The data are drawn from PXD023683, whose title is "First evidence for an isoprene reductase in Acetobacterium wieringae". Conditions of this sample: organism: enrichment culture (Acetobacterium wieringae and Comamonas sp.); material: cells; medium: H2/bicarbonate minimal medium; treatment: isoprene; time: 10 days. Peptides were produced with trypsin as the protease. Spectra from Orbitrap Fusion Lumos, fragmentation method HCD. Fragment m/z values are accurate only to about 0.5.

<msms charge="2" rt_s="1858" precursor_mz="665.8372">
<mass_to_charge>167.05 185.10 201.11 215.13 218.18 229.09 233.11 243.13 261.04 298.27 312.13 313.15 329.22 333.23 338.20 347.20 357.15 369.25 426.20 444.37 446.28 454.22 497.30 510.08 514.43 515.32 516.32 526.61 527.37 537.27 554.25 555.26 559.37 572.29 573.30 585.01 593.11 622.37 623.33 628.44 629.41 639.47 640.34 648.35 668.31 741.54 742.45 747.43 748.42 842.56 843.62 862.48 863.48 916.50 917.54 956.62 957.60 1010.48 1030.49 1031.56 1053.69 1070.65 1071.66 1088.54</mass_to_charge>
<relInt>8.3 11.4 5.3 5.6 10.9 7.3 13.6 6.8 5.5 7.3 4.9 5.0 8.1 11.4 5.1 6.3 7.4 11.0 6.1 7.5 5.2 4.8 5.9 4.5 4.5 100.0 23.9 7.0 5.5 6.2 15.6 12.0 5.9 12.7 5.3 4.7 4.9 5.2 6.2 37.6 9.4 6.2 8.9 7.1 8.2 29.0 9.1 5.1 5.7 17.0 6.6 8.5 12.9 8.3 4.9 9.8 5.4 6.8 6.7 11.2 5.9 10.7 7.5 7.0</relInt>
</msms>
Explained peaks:
201.11: y2-NH3
218.18: y2
233.11: a2
243.13: b2-H2O
261.04: b2
329.22: y3-H2O
357.15: b3-H2O
497.30: y5-H2O
515.32: y5
516.32: y5 M+1
572.29: b5-H2O
628.44: y6
629.41: y6 M+1
741.54: y7
742.45: y7 M+1
842.56: y8
843.62: y8 M+1
956.62: y9
957.60: y9 M+1
1053.69: y10-NH3
1070.65: y10
1071.66: y10 M+1
Match: EMNNTLLPAEAK (confidence 0.99)
Mass error: -0.0 ppm | Intensity explained: 54% | Residues whose order the peaks leave open: E1-M2, P8-E10, A11-K12